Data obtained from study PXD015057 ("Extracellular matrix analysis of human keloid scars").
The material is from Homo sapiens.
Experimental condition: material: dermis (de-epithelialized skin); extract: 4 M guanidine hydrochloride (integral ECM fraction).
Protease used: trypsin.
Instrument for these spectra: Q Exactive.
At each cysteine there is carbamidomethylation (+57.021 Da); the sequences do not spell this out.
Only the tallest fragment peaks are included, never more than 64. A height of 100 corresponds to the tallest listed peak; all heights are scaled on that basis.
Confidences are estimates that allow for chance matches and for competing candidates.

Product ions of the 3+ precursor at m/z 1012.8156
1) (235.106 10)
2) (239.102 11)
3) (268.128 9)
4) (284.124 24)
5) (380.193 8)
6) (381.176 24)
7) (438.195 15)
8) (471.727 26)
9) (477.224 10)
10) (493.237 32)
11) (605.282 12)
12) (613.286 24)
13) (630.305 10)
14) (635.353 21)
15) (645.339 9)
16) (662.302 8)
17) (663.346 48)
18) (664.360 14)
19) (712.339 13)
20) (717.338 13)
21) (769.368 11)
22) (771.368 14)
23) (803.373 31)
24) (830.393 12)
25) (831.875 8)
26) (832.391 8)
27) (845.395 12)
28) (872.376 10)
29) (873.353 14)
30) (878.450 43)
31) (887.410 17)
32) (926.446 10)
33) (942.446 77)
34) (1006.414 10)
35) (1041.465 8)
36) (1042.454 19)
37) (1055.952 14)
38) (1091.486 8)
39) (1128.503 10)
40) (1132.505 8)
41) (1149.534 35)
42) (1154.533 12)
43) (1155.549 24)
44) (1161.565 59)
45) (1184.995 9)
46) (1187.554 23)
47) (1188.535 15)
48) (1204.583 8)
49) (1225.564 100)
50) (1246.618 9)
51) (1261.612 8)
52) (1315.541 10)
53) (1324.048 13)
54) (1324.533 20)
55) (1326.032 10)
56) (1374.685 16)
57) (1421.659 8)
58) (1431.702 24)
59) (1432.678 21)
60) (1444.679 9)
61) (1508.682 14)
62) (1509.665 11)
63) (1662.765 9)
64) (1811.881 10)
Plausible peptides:
  GLP[Oxidation]GPPGAPGPQGFQGPPGEPGEPGASGPM[Oxidation]GPR [0.05]
  GLPGPP[Oxidation]GAPGPQGFQGPPGEPGEPGASGPM[Oxidation]GPR [0.05]
  GLP[Oxidation]GPPGAPGPQGFQGPPGEPGEPGASGP[Oxidation]MGPR [0.05]
  GLPGPP[Oxidation]GAPGPQGFQGPPGEPGEPGASGP[Oxidation]MGPR [0.05]
The peaks do not settle the modification site.
Interpreted peaks for the first candidate: 268.128 = int(P[Oxidation]GP), 284.124 = int(PGE), 380.193 = int(PGPQ), 381.176 = int(PPGE), 471.727 = y10^2, 613.286 = y13^2, 630.305 = y6, 635.353 = a8, 645.339 = b8-H2O, 663.346 = b8, 717.338 = y7, 771.368 = y17-CH4SO^2, 803.373 = y17^2, 831.875 = y18^2, 845.395 = y9, 878.450 = y10-CH4SO, 887.410 = y19-NH3^2, 942.446 = y10, 1128.503 = y12, 1155.549 = y25-CH4SO^2, 1161.565 = y13-CH4SO, 1187.554 = y25^2, 1225.564 = y13, 1246.618 = b14, 1374.685 = b15, 1431.702 = b16, 1444.679 = y16-CH4SO, 1508.682 = y16, 1662.765 = y18, 1811.881 = b20